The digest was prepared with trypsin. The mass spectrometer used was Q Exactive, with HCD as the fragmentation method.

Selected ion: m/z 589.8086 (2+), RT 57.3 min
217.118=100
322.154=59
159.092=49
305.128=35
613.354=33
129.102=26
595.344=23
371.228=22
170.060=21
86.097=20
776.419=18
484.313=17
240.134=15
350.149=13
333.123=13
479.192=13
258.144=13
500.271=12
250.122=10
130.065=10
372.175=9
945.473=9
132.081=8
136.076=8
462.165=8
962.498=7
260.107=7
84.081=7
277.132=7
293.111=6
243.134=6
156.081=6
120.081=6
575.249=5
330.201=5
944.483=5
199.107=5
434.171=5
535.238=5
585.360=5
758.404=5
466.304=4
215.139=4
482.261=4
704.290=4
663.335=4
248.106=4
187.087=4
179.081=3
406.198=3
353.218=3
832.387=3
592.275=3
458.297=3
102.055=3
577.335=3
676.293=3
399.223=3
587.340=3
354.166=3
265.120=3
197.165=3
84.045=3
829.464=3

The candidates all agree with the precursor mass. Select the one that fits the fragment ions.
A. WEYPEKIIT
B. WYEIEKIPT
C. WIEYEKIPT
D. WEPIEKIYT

Option: B; peptide: WYEIEKIPT.

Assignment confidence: 0.99
Peaks accounted for: immonium E-H2O (84.045); immonium K-NH3 (84.081); immonium L/I (86.097); y1-H2O (102.055); immonium Y (136.076); immonium W (159.092); y2-H2O (199.107); EI-CO internal (215.139); y2 (217.118); EK-H2O internal (240.134); EI internal (243.134); EK internal (258.144); YE-CO internal (265.120); YE internal (293.111); a2 (322.154); y3 (330.201); b2 (350.149); IEK-H2O internal (353.218); EIE-H2O internal (354.166); IEK internal (371.228); EIE internal (372.175); YEI internal (406.198); y4 (458.297); b3 (479.192); IEKI internal (484.313); EIEK internal (500.271); YEIE internal (535.238); y5 (587.340); b4 (592.275); y7 (829.464); b6-NH3 (832.387); b7-H2O (944.483); b7-NH3 (945.473); b7 (962.498)